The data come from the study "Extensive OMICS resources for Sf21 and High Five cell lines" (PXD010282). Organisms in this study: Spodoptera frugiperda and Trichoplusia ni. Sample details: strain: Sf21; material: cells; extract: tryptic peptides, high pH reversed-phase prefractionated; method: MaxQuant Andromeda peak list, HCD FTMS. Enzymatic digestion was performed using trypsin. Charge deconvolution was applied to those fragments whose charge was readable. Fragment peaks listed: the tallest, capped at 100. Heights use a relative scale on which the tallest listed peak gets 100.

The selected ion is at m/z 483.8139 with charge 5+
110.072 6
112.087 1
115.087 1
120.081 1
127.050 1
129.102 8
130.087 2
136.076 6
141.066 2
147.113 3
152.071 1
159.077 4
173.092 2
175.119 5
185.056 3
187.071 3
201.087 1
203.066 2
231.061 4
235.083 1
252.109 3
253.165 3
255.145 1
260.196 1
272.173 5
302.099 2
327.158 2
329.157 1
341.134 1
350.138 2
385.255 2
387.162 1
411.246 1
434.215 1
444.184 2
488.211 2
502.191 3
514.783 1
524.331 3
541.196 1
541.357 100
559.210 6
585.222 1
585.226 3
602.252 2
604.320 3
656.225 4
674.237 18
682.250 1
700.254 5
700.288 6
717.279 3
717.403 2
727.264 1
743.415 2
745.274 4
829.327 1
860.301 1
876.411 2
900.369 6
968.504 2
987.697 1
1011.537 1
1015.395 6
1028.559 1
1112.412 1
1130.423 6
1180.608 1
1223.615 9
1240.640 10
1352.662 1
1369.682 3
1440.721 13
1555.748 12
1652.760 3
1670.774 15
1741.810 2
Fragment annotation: 175.119 -> y1 | 272.173 -> y2 | 541.357 -> y4 | 743.415 -> y6 | 1028.559 -> y8 | 514.783 -> y8++ | 1240.640 -> y10 | 1369.682 -> y11 | 1440.721 -> y12 | 1555.748 -> y13 | 1670.774 -> y14 | 1741.810 -> y15 | 329.157 -> b3 | 444.184 -> b4 | 559.210 -> b5 | 674.237 -> b6 | 745.274 -> b7 | 860.301 -> b8 | 255.145 -> y2-NH3 | 411.246 -> y3-NH3 | 524.331 -> y4-NH3 | 1011.537 -> y8-NH3 | 1223.615 -> y10-NH3 | 1352.662 -> y11-NH3 | 1652.760 -> y14-H2O | 541.196 -> b5-H2O | 656.225 -> b6-H2O | 727.264 -> b7-H2O | 717.279 -> a7 | 159.077 -> internal DA-CO | 173.092 -> internal AE-CO | 185.056 -> internal SD-H2O | 187.071 -> internal DA | 201.087 -> internal AE | 203.066 -> internal SD | 231.061 -> internal DD | 302.099 -> internal DDA | 387.162 -> internal DRD | 488.211 -> internal DRES | 502.191 -> internal DRDD | 700.288 -> internal PDRESD | 112.087 -> immonium R-NH3
Ranked matches:
#1 GDRDDDADDAEPDRESDIRPR - almost certain
PTMs: none
Precursor mass error: +0.0 ppm
Share of listed intensity explained: 74%
Neutral mass: 2414.033 Da
Order taken from the database: G1-R3, P12-D13, R14-E15, S16-D17, I18-R19